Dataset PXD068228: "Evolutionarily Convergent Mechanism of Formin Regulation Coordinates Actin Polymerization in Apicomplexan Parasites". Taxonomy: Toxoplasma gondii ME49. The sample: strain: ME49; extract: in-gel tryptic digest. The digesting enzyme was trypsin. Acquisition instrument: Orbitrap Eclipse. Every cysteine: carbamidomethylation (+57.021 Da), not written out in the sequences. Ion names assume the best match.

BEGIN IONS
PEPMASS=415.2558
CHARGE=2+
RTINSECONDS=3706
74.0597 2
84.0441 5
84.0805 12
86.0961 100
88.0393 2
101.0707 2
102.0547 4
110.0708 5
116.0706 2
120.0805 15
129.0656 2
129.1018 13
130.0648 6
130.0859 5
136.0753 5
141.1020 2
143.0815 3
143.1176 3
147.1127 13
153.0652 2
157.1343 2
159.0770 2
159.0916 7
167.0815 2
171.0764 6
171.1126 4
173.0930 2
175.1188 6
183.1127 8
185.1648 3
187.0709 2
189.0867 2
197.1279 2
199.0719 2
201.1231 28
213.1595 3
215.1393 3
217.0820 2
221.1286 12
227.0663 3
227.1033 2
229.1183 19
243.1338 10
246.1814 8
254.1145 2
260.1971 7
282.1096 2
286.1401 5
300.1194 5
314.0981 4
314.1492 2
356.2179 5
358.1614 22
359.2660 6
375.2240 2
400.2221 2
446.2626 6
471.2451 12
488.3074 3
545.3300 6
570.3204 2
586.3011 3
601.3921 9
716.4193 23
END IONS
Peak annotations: {"147.11": "y1 +K", "246.18": "y2 +V", "359.27": "y3 +L", "488.31": "y4 +E", "601.39": "y5 +L", "716.42": "y6 +D", "229.12": "b2 +ID", "471.25": "b4 +LE", "129.10": "y1-H2O", "130.09": "y1-NH3", "201.12": "a2", "185.16": "int(LV-CO)", "213.16": "int(LV)", "215.14": "int(LE-CO)", "243.13": "int(LE)", "356.22": "int(LEL)", "358.16": "int(DLE)", "84.04": "immonium E-H2O", "84.08": "immonium K-NH3", "86.10": "immonium L/I", "88.04": "immonium D", "102.05": "immonium E"}
Sequence: IDLELVK [firm]
Mods: none | Formula: C38H68N8O12 | Theoretical neutral mass: 828.4957 Da | Bonds covered: 6 of 6 | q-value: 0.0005